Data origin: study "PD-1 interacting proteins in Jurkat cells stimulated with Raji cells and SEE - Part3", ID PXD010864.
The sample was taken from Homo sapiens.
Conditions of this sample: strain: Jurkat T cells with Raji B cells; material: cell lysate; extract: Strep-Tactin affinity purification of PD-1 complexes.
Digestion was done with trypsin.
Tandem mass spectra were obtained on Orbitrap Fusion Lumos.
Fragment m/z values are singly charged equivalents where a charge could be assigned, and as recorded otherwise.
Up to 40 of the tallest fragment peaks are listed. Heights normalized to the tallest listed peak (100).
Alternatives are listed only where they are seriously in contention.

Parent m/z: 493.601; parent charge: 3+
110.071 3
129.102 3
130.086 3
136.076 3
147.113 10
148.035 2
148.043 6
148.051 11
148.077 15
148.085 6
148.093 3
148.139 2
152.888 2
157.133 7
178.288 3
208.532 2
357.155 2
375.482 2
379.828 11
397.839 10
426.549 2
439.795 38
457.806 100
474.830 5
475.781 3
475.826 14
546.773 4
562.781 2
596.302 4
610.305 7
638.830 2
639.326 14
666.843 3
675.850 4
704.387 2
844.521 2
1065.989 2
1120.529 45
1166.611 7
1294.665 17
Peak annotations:
147.113 y1 +K
1166.611 y11
1294.665 y12 +Q
704.387 y13^2 +L
1120.529 b11
129.102 y1-18
130.086 y1-17
638.830 y12-18^2
639.326 y12-17^2
157.133 a2
Peptide: ALQSVGQIVGEVLK with a calcium ion in place of two protons (+37.947 Da) (unlocalised) (0.40)